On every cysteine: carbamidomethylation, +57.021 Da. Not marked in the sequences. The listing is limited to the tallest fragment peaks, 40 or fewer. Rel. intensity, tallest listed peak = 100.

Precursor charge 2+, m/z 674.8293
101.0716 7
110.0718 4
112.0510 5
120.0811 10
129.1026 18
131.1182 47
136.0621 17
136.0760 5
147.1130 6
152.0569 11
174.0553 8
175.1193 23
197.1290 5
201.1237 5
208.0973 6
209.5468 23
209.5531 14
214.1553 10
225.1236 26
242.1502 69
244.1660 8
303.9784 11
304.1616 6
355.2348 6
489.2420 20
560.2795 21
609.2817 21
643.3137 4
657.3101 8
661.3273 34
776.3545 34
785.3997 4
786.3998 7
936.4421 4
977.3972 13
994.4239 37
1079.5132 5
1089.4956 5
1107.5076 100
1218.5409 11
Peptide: LQIW[+31.9898]DTAGQER
ID confidence: favoured
Other candidates: LQLW[+31.9898]DTAGQER [outside chance]
Leucine and isoleucine cannot be told apart here.
Peak annotations, taking the likeliest candidate:
y9 1107.5076
b2 242.1502
y8 994.4239
y6 661.3273
y7 776.3545
b2-NH3 225.1236
y1 175.1193
y10-H2O++ 609.2817
y5 560.2795
y4 489.2420
y8-NH3 977.3972
y10-NH3 1218.5409
a2 214.1553
imm Q 101.0716
b3 355.2348
y2 304.1616
y9-H2O 1089.4956
y6-H2O 643.3137

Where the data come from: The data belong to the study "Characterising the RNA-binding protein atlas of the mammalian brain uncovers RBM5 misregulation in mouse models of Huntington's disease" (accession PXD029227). Source species: Mus musculus. Brain hemispheres were dissociated to single cells, UV254-cross-linked or not, lysed in GndHCl and LysC-digested. Lysates were pre-cleared with empty beads (some samples), pulled down with oligo(dT), RNase-treated and trypsin-digested. Peptides were desalted on SCX/C18 StageTips and run by nanoLC-MS/MS on a Q Exactive HF with HCD DDA top12. Experimental condition: material: brain hemisphere dissociated cells; genotype: wild type (R6/2 littermate); treatment: UV cross-linked (254 nm); extract: oligo(dT) pull-down of RNA-bound peptides; method: Q Exactive HF, C18 nanoLC, DDA. Protease: trypsin. Fragmentation method: HCD.